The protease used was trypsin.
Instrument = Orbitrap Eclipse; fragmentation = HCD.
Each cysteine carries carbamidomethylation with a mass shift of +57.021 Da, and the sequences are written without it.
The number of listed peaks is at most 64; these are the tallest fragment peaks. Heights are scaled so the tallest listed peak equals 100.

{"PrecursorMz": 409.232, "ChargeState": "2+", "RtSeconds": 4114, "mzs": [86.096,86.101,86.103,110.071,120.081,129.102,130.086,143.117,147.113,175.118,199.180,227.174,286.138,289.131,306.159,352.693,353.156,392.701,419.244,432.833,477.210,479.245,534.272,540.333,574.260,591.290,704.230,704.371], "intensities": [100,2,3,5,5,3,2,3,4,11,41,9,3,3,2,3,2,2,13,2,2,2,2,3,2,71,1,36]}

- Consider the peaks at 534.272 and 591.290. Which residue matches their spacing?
  The distance between the peaks is 57.018, which fits the residue mass of glycine (G), 57.021.

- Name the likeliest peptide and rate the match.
  ILGDLMR [0.99]

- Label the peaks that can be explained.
  175.12 → y_1
306.16 → y_2
419.24 → y_3
534.27 → y_4
591.29 → y_5
704.37 → y_6
352.69 → y_6^2
227.17 → b_2
289.13 → y_2-NH3
574.26 → y_5-NH3
199.18 → a_2
286.14 → int(LGD)
86.10 → imm(L/I)

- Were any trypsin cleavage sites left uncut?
  The peptide contains none.

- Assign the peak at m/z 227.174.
  That's b_2 at m/z 227.174, in other words the first 2 residues (IL), charge 1+.

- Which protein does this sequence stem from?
  Nuclear pore complex protein Nup85 (Nup85, A0A9J7GBW9), residues 233 to 239 (not unique: other genes encoding it, 3).

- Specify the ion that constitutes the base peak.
  For m/z 86.096, the assignment is imm(L/I): the immonium ion of leucine or isoleucine.